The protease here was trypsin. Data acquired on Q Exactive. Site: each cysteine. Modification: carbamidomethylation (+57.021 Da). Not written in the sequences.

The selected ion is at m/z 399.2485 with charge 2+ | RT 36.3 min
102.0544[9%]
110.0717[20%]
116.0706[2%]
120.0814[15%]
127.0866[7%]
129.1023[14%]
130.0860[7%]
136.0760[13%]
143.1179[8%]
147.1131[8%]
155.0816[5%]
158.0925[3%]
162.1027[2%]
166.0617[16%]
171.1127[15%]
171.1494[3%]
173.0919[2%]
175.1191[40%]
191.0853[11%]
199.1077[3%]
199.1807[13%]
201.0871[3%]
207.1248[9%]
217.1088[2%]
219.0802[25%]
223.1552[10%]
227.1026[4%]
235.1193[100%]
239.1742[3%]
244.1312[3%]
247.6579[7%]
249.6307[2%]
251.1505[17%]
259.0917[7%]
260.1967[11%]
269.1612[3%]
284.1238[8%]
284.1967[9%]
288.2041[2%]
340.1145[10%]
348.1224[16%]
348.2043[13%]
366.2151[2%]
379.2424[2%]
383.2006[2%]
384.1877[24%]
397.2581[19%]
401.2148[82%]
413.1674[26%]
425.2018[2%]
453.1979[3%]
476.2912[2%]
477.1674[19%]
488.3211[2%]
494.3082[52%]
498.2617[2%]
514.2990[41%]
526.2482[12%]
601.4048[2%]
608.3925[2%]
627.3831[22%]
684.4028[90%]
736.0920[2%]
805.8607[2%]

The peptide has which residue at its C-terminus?
R = arginine.

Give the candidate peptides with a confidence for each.
LGIIPER
Probability correct: 99%
Lower-ranked matches: none

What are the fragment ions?
102.0544 Imm-E
143.1179 a2+
158.0925 y1-NH3+
171.1127 b2+
175.1191 y1+
284.1967 b3+
383.2006 y3-H2O+
384.1877 y3-NH3+
401.2148 y3+
514.2990 y4+
627.3831 y5+
684.4028 y6+
Another precursor seems to contribute: M[Oxidation]AEEIIPHLK, 3+, precursor 399.55. Ions: y1+ 147.1131, b2+ 219.0802, y2+ 260.1967, b3+ 348.1224, y3+ 397.2581, b4+ 477.1674, y4+ 494.3082